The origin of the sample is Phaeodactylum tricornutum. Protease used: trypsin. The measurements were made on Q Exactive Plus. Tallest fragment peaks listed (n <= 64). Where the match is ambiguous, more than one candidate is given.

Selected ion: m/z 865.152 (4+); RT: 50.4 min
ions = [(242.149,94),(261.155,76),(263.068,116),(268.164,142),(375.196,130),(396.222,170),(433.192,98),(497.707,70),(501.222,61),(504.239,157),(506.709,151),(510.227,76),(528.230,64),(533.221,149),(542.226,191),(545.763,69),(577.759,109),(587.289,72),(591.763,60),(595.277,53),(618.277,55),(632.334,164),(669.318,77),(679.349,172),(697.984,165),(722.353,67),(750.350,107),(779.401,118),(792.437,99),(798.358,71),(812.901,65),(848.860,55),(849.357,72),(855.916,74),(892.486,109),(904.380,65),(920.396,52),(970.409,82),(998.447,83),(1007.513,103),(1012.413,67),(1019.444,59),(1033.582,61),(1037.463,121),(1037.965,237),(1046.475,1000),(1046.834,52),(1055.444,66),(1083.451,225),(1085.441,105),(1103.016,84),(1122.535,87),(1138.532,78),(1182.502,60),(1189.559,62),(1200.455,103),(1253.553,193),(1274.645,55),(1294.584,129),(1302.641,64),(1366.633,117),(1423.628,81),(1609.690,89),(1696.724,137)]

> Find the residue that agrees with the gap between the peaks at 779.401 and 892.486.
The two peaks differ by 113.085; this matches leucine or isoleucine (L/I), residue mass 113.084.

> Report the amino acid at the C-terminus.
The residue is lysine (K).

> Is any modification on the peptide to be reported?
Yes, specifically oxidation on M10.

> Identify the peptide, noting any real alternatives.
GRGGTTGYDM(ox)AVALPGLQSGEEGDDDLFKENNK, probability 99%

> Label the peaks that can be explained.
- int LQ, 242.149
- y2, 261.155
- int DM(ox), 263.068
- int LPG, 268.164
- y3, 375.196
- int PGLQ, 396.222
- b9++, 433.192
- b10-H2O++, 497.707
- y4, 504.239
- b10++, 506.709
- b11-H2O++, 533.221
- b11++, 542.226
- b7, 587.289
- b12++, 591.763
- b13-H2O++, 618.277
- y5, 632.334
- y19+++, 697.984
- a8, 722.353
- b8, 750.350
- y6, 779.401
- y15++, 848.860
- y15++ iso1, 849.357
- y7, 892.486
- y16-NH3++, 904.380
- y8, 1007.513
- b10, 1012.413
- b11-CH4SO, 1019.444
- y19-H2O++, 1037.463
- y19-NH3++, 1037.965
- y19++, 1046.475
- b11, 1083.451
- y20++, 1103.016
- y9, 1122.535
- y21++, 1138.532
- b13-CH4SO, 1189.559
- b13, 1253.553
- y11, 1294.584
- b14-CH4SO, 1302.641
- b14, 1366.633
- y12, 1423.628
- y14, 1609.690
- y15, 1696.724

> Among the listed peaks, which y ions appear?
y2, y3, y4, y5, y6, y7, y8, y9, y11, y12, y14, y15, y19, y20 and y21.

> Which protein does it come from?
Oxygen-evolving enhancer protein 1 (PsbO, Q84XB9), residues 220 to 252 (other genes whose proteins hold it: 1).

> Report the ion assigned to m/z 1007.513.
Peak at m/z 1007.513, assigned y8: the last 8 residues (DLFKENNK), charge 1+.

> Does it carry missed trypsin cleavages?
2; cleavage was missed after R2 and K29.